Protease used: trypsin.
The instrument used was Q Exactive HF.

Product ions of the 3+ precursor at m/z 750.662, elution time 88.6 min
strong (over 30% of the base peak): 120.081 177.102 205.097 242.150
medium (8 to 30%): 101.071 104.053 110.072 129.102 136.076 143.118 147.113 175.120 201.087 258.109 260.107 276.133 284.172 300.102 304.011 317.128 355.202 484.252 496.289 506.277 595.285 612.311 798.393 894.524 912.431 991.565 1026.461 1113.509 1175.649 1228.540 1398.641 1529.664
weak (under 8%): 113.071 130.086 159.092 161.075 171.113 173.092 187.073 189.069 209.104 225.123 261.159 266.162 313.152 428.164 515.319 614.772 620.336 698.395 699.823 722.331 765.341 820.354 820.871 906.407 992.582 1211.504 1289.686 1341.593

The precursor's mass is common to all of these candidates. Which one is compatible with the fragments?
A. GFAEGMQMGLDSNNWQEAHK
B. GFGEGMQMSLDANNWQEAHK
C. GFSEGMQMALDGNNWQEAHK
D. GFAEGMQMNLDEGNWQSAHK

Option A.

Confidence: 0.99
What each peak is: 177.102 -> a2 | 120.081 -> immonium F | 205.097 -> b2 | 276.133 -> b3 | 317.128 -> int. GMQ | 1228.540 -> y10 | 201.087 -> int. AE | 258.109 -> int. QE | 1113.509 -> y9 | 1398.641 -> y12 | 129.102 -> y1-H2O | 284.172 -> y2 | 484.252 -> y4 | 147.113 -> y1 | 798.393 -> y6 | 612.311 -> y5 | 110.072 -> immonium H | 1529.664 -> y13 | 912.431 -> y7 | 101.071 -> immonium Q | 260.107 -> int. MQ | 104.053 -> immonium M | 143.118 -> int. GL-CO | 595.285 -> y5-NH3 | 209.104 -> int. AH | 173.092 -> int. AE-CO | 189.069 -> int. GM | 765.341 -> y13^2+ | 159.092 -> immonium W | 171.113 -> int. GL | 130.086 -> y1-NH3 | 266.162 -> y2-H2O | 161.075 -> int. GM-CO | 187.073 -> int. EG | 1211.504 -> y10-NH3 | 614.772 -> y10^2+ | 699.823 -> y12^2+